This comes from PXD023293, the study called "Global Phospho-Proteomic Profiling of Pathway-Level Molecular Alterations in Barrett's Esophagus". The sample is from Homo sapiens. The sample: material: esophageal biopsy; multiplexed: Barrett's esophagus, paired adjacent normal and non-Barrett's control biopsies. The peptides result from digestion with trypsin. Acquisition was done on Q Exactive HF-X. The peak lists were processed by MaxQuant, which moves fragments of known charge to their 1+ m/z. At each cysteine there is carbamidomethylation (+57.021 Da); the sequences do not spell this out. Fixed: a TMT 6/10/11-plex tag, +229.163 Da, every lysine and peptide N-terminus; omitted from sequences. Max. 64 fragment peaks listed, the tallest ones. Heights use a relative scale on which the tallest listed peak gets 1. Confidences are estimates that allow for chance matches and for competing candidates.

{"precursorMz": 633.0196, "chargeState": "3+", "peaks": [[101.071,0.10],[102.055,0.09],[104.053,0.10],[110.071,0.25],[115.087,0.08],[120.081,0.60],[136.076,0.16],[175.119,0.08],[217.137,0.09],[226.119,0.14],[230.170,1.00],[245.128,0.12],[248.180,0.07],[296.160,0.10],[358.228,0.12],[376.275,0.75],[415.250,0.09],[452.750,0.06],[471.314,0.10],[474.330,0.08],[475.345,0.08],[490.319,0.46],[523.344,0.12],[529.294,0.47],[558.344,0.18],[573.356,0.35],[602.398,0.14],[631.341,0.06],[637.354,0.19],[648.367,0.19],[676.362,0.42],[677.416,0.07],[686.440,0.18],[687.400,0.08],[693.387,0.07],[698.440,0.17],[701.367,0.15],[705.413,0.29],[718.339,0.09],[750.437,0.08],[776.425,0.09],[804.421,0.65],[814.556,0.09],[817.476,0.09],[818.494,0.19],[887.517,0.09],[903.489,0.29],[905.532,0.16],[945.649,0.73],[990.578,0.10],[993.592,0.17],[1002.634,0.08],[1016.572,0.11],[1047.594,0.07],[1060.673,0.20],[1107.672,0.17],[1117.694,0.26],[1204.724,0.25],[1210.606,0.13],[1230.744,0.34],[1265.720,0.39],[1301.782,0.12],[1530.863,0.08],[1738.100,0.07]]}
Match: GQNFQVLMIM(+15.99)NK - high
Modifications: oxidation on M10 | Molecular formula: C78[13C]8H143N19[15N]2O22S2 | Bond coverage: 10 of 11 | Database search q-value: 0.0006 | Residues whose order the peaks leave open: G1-Q2
Interpreted peaks: [(230.170, "tag ion"), (376.275, "y1"), (804.421, "b5"), (120.081, "Imm-F"), (529.294, "b3"), (490.319, "y2"), (676.362, "b4"), (573.356, "y3-CH4SO"), (903.489, "b6"), (648.367, "a4"), (637.354, "y3"), (686.440, "y4-CH4SO"), (1016.572, "b7"), (101.071, "Imm-Q"), (104.053, "Imm-M"), (817.476, "y5-CH4SO"), (776.425, "a5"), (415.250, "b2"), (750.437, "y4")]